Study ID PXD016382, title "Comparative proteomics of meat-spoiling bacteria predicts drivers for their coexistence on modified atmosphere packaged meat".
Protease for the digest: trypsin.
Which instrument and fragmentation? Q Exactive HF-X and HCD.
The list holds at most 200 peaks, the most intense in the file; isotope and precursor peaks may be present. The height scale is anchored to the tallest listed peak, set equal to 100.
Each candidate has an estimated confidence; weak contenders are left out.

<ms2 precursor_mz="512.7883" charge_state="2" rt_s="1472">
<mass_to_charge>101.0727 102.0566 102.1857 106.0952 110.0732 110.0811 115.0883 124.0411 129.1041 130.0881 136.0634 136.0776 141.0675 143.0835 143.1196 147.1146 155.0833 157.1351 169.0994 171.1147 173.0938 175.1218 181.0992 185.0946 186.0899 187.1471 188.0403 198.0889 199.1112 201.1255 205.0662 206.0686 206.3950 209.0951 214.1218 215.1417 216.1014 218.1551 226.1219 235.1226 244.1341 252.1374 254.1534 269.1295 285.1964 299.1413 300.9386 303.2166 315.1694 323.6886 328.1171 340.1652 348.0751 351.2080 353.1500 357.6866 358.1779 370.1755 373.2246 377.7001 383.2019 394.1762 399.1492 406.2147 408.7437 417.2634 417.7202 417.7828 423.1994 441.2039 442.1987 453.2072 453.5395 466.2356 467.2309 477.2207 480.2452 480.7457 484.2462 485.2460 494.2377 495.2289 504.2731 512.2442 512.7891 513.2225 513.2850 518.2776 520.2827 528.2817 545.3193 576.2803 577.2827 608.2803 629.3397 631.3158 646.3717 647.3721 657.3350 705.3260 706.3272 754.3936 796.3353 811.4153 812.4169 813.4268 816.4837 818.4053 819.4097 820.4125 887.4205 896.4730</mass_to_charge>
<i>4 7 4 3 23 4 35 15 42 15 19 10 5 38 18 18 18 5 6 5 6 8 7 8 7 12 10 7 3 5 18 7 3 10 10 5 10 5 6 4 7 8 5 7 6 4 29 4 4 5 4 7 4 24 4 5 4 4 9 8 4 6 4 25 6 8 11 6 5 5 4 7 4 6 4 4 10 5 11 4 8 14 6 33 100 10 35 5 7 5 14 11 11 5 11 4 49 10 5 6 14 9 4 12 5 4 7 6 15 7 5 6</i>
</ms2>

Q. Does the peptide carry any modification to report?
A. Yes. What should be reported: cyclisation to pyroglutamate on the N-terminus.

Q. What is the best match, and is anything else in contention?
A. [Gln->pyro-Glu]-QPAVTQNRK, confident

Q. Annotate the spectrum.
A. 147.1146 [y(1)], 303.2166 [y(2)], 417.2634 [y(3)], 545.3193 [y(4)], 646.3717 [y(5)], 323.6886 [y(5)++], 373.2246 [y(6)++], 816.4837 [y(7)], 408.7437 [y(7)++], 209.0951 [b(2)], 480.2452 [b(5)], 129.1041 [y(1)-H2O], 130.0881 [y(1)-NH3], 629.3397 [y(5)-NH3], 705.3260 [b(7)-NH3], 181.0992 [a(2)], 252.1374 [a(3)], 504.2731 [precursor-NH3++], 512.7891 [precursor++], 101.0727 [imm Q], 647.3721 [y(5) M+1]

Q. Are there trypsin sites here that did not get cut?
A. Cleavage was missed after R8, for a total of 1.